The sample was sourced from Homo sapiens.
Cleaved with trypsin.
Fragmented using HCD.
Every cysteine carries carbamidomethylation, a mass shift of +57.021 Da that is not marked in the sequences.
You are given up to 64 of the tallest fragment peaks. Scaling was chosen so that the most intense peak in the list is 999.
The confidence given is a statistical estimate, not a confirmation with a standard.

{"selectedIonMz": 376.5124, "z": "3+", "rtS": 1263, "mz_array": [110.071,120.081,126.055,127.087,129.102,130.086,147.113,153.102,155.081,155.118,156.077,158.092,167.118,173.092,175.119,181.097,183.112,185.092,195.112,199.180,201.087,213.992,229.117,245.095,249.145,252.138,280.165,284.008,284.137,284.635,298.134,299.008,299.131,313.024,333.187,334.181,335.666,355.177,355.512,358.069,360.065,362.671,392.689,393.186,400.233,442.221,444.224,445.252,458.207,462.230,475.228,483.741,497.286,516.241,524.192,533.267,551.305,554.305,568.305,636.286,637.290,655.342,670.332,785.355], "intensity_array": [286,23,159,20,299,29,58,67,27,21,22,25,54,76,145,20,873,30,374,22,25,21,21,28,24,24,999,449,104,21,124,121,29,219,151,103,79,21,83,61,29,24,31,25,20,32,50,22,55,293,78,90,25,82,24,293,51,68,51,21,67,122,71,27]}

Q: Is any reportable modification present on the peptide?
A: Reportable modification: yes; oxidation on M2.

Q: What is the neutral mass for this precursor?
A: Subtract 1.00728 from the m/z and multiply the result by 3: 1126.515 Da.

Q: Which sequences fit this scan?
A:
  PM[Oxidation]VNHAEASR (confidence 0.99)

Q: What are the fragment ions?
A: 175.119 [y1], 333.187 [y3], 462.230 [y4], 533.267 [y5], 670.332 [y6], 335.666 [y6^2], 392.689 [y7^2], 442.221 [y8^2], 245.095 [b2], 458.207 [b4], 298.134 [b5^2], 158.092 [y1-17], 444.224 [y4-18], 516.241 [y5-17], 181.097 [b2-64], 280.165 [b3-64], 355.177 [prec-64^3], 110.071 [Imm-H]

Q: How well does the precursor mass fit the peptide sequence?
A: Error -3.2 ppm vs. calculated m/z 376.5136.